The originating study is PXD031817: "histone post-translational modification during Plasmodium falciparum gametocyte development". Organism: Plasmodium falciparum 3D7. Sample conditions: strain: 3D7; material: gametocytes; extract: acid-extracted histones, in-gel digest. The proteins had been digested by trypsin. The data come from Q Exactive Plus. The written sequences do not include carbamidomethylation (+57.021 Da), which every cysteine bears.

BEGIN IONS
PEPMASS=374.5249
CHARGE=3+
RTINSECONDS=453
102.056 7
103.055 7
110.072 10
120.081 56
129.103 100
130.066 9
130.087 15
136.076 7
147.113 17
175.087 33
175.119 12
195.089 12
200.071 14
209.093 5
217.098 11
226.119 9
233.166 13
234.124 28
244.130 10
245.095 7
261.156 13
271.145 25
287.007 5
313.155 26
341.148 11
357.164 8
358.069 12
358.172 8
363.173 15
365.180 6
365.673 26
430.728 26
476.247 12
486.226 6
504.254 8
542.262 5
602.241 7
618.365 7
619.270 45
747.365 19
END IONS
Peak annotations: 129.103 -> y1-18, 120.081 -> imm F, 619.270 -> y5, 234.124 -> a2, 365.673 -> b6-17^2, 430.728 -> y7^2, 747.365 -> b6, 147.113 -> y1, 130.087 -> y1-17, 261.156 -> y2, 244.130 -> y2-17, 602.241 -> y5-17, 102.056 -> imm E, 245.095 -> b2-17, 365.180 -> b6-18^2
Suggested sequence: NFIKDENNK 99%
PTMs: none
Precursor error: +1.4 ppm
Protein match: Glycerol-3-phosphate dehydrogenase (PF3D7_0306400, O97245)
Location: 251-259
Protein's organism: Plasmodium falciparum
Precursor neutral mass: 1120.553 Da